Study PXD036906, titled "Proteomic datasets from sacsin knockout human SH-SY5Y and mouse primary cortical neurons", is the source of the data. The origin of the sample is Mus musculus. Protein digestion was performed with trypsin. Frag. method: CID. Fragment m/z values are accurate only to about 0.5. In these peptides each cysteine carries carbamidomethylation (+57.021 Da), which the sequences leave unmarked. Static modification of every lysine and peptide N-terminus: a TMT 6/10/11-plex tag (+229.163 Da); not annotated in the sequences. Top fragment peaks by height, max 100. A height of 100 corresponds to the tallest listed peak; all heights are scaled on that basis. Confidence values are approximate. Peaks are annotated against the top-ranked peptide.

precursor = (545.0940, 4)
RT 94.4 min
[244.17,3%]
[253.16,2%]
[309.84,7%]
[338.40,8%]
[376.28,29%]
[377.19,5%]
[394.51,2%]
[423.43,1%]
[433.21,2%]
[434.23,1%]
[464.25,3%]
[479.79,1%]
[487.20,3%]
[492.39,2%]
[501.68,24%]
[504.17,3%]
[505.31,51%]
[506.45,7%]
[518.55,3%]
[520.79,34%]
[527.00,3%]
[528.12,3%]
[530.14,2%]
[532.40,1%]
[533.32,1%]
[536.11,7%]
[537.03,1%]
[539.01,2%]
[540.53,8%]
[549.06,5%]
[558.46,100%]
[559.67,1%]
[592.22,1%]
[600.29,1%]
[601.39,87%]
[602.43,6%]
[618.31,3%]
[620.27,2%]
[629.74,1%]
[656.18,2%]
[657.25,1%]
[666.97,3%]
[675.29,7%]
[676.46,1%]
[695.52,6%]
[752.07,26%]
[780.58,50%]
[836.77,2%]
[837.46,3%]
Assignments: 376.28 y(1) +K, 505.31 y(2) +E, 618.31 y(3) +L, 675.29 y(4) +G, 666.97 b(10)^2, 695.52 b(11)^2 +G, 752.07 b(12)^2 +L, 501.68 b(12)^3, 780.58 b(13)^2 +G, 520.79 b(13)^3, 558.46 b(14)^3 +L, 487.20 y(2)-H2O, 377.19 y(1) iso1, 506.45 y(2) iso1, 676.46 y(4) iso1
Leading candidate: RPRPIEGLALGLGLEK (0.99)
Molecular formula: C93[13C]8H175N25[15N]2O25; Error: +0.3 ppm; Cleavages seen: 6 of 15